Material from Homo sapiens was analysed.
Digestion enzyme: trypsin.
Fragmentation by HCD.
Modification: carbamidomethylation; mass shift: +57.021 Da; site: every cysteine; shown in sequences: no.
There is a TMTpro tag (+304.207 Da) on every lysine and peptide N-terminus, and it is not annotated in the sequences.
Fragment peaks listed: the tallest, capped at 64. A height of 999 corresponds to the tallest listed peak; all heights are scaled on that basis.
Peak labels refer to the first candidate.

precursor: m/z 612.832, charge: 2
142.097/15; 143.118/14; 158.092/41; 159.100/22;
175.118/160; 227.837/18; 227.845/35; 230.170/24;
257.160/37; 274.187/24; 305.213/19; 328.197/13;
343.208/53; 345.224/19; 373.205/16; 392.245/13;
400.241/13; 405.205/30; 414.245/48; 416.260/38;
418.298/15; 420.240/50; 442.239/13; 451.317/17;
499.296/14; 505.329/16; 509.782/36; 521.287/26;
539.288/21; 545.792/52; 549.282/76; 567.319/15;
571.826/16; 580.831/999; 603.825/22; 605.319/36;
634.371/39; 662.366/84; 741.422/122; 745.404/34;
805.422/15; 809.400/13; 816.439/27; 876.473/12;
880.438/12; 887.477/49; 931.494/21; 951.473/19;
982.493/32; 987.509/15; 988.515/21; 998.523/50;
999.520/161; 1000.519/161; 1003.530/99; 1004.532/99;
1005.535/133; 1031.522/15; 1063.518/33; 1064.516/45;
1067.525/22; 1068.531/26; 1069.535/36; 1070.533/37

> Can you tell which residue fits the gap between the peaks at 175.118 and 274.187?
Spacing 99.069 -> valine (V), residue mass 99.068.

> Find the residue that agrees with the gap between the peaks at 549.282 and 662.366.
The observed gap, 113.084, agrees with the residue mass of leucine or isoleucine (L/I), 113.084.

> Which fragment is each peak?
ion	m/z
y1 +R	175.118
y2 +V	274.187
y3 +A	345.224
y4 +A	416.260
y7 +ELM(+15.99)	805.422
b1 +D	420.240
b2 +E	549.282
b3 +L	662.366
b4 +M(+15.99)	809.400
b5 +A	880.438
b6 +A	951.473
y1-NH3	158.092
y2-NH3	257.160
y3-NH3	328.197
y5-CH4SO	499.296
y7-CH4SO	741.422
b4-CH4SO	745.404
b5-CH4SO	816.439
b6-CH4SO	887.477
a1	392.245
a2	521.287
a3	634.371
parent-CH4SO++	580.831
parent-H2O++	603.825
tag ion	305.213

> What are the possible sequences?
- DELM(+15.99)AAVR - very strong

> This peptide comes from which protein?
26S proteasome non-ATPase regulatory subunit 6 (PSMD6, Q15008), residues 39 to 46.

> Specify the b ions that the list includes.
b1, b2, b3, b4, b5 and b6.

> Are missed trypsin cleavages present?
Zero missed sites.